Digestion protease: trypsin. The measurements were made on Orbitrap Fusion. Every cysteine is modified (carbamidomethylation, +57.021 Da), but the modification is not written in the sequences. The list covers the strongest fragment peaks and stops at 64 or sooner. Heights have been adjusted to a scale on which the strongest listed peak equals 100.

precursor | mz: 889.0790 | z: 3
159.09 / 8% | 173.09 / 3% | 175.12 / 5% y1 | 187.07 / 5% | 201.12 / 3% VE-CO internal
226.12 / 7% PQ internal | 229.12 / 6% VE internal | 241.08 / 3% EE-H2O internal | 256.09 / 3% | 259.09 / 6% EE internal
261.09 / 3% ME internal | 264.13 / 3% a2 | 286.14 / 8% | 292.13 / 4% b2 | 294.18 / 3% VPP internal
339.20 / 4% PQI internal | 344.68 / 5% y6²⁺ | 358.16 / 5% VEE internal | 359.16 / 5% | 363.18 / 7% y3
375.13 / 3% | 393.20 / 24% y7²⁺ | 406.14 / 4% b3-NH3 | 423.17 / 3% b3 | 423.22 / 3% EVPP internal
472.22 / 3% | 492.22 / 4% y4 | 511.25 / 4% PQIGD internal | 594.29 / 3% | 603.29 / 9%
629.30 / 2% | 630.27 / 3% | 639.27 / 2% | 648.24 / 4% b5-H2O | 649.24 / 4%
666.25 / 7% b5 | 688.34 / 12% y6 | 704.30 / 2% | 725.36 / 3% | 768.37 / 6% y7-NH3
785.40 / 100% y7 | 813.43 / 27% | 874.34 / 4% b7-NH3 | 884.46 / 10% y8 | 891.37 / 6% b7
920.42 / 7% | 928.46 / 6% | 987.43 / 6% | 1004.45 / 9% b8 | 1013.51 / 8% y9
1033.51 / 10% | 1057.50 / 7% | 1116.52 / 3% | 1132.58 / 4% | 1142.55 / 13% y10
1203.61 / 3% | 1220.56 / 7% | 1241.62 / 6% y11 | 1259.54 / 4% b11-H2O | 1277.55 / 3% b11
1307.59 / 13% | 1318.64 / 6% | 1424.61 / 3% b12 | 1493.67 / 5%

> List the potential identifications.
QYMENPQIGDTFVEEVPPVEMGR 0.99
Apparently also in the isolation window: DAVWSYEDPLPAMER (2+), giving b2 187.07, b3 286.14, b4 472.22, y5 603.29, y7 813.43, y8 928.46, y9 1057.50, y10 1220.56, y11 1307.59, y12 1493.67